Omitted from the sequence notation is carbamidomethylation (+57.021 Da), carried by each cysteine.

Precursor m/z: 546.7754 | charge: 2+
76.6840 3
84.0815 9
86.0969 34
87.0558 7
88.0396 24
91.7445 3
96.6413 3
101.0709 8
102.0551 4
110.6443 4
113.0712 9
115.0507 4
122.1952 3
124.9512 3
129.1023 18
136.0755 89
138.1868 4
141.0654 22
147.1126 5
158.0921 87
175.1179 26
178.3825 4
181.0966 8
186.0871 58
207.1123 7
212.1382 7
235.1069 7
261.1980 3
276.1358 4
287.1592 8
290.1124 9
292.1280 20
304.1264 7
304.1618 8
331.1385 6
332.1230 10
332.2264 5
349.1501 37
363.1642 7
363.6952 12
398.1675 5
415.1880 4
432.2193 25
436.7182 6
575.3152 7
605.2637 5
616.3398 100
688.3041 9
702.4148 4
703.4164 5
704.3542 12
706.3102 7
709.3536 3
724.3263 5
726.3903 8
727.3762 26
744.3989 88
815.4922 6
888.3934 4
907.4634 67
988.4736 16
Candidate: NAYQAIQER (prob. 99%)
Mods: none
Formula: C46H73N15O16
Precursor mass error: +0.3 ppm
Intensity explained: 73%
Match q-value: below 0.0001
Annotated peaks:
76.6840 3 unknown
84.0815 9 unknown
86.0969 34 immonium L/I
87.0558 7 a(1)
88.0396 24 unknown
91.7445 3 unknown
96.6413 3 unknown
101.0709 8 immonium Q
102.0551 4 immonium E
110.6443 4 unknown
113.0712 9 unknown
115.0507 4 unknown
122.1952 3 unknown
124.9512 3 unknown
129.1023 18 unknown
136.0755 89 immonium Y
138.1868 4 unknown
141.0654 22 unknown
147.1126 5 unknown
158.0921 87 a(2)
175.1179 26 y(1)
178.3825 4 unknown
181.0966 8 unknown
186.0871 58 b(2)
207.1123 7 AY-CO internal
212.1382 7 unknown
235.1069 7 AY internal
261.1980 3 unknown
276.1358 4 unknown
287.1592 8 unknown
290.1124 9 unknown
292.1280 20 YQ internal
304.1264 7 unknown
304.1618 8 y(2)
331.1385 6 b(3)-H2O
332.1230 10 b(3)-NH3
332.2264 5 unknown
349.1501 37 b(3)
363.1642 7 AYQ internal
363.6952 12 y(6)-H2O++
398.1675 5 unknown
415.1880 4 unknown
432.2193 25 y(3)
436.7182 6 unknown
575.3152 7 unknown
605.2637 5 unknown
616.3398 100 y(5)
688.3041 9 unknown
702.4148 4 unknown
703.4164 5 unknown
704.3542 12 unknown
706.3102 7 unknown
709.3536 3 unknown
724.3263 5 unknown
726.3903 8 y(6)-H2O
727.3762 26 y(6)-NH3
744.3989 88 y(6)
815.4922 6 unknown
888.3934 4 unknown
907.4634 67 y(7)
988.4736 16 unknown
Further peaks fit a co-eluting peptide: EAGHDLTVIENEKGK/3 at m/z 547.28, with y(1) = 147.1126, y(3) = 332.2264, y(5) = 575.3152, y(6) = 704.3542, b(7) = 724.3263

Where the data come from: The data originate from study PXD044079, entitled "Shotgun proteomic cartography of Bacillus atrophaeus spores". The biological material was derived from Bacillus atrophaeus ATCC 9372. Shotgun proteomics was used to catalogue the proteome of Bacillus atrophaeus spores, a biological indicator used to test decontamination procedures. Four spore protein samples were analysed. Recorded for this sample: strain: ATCC 9372; material: spores; extract: SDS-PAGE single band, trypsin digest. Peptides were generated by digestion with trypsin. Spectra were acquired on Q Exactive HF.